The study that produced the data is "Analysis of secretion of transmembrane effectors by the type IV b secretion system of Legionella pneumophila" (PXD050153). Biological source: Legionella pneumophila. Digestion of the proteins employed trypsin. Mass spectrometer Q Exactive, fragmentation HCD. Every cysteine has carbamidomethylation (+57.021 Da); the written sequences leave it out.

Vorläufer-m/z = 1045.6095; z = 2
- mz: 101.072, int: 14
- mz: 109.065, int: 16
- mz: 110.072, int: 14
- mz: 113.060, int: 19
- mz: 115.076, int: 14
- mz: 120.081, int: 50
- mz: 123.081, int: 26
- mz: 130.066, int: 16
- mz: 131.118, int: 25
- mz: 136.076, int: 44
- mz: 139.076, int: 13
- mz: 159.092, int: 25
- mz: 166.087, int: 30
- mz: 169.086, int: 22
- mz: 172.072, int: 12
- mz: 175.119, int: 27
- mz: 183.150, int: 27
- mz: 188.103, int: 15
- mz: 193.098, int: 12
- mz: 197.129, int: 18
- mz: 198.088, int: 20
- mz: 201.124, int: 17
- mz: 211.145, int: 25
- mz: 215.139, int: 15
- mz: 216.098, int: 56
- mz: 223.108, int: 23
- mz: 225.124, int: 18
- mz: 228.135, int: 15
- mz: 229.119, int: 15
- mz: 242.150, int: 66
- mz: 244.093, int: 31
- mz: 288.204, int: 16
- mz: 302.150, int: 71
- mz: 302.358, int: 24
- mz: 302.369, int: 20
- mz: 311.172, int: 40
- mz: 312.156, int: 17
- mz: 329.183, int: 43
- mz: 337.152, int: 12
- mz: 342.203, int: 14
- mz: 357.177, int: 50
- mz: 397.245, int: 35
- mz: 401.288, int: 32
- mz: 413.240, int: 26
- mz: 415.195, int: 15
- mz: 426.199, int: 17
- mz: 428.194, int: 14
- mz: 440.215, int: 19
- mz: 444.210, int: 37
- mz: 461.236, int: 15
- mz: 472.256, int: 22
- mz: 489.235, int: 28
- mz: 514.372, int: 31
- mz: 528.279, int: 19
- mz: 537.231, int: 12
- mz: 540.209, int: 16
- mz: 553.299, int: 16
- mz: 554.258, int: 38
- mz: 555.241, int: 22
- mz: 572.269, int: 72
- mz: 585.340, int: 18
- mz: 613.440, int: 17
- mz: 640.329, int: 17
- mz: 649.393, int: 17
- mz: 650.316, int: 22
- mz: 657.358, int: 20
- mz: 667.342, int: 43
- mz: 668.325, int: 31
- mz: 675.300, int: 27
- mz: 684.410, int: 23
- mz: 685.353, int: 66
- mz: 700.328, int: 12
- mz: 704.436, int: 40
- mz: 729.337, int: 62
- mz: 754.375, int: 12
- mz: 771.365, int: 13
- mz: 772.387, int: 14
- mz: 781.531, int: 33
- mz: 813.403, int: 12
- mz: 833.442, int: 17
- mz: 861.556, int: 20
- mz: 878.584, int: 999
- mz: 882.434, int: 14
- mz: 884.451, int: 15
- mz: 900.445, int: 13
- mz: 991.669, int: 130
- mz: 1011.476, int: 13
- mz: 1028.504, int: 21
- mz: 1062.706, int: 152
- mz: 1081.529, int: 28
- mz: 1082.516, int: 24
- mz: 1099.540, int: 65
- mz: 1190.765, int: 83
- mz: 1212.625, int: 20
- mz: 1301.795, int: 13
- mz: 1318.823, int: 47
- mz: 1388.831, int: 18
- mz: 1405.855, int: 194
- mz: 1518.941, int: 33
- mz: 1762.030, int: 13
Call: NTIDQISQQAIPPAVILLR (99%)
Chemical formula: C93H160N26O28
Theoretical neutral mass: 2089.1895 Da
Error: +7.1 ppm
Matched intensity: 73%
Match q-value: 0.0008
Peak labels: y1 175.119, y2 288.204, y3 401.288, y4 514.372, y5 613.440, y7 781.531, y8 878.584, y9 991.669, y10 1062.706, y11 1190.765, y12 1318.823, y13 1405.855, y14 1518.941, y16 1762.030, b2 216.098, b3 329.183, b4 444.210, b5 572.269, b6 685.353, b7 772.387, b8 900.445, b9 1028.504, b10 1099.540, b11 1212.625, y8-NH3 861.556, y12-NH3 1301.795, y13-NH3 1388.831, b2-H2O 198.088, b3-H2O 311.172, b3-NH3 312.156, b4-H2O 426.199, b5-H2O 554.258, b5-NH3 555.241, b6-H2O 667.342, b6-NH3 668.325, b7-H2O 754.375, b8-H2O 882.434, b9-NH3 1011.476, b10-H2O 1081.529, b10-NH3 1082.516, a2 188.103, a6 657.358, int IP-CO 183.150, int TI-H2O 197.129, int IS 201.124, int IP 211.145, int TI 215.139, int ID 229.119, int QI 242.150, int DQ 244.093, int IDQ 357.177, int SQQA 415.195, immonium Q 101.072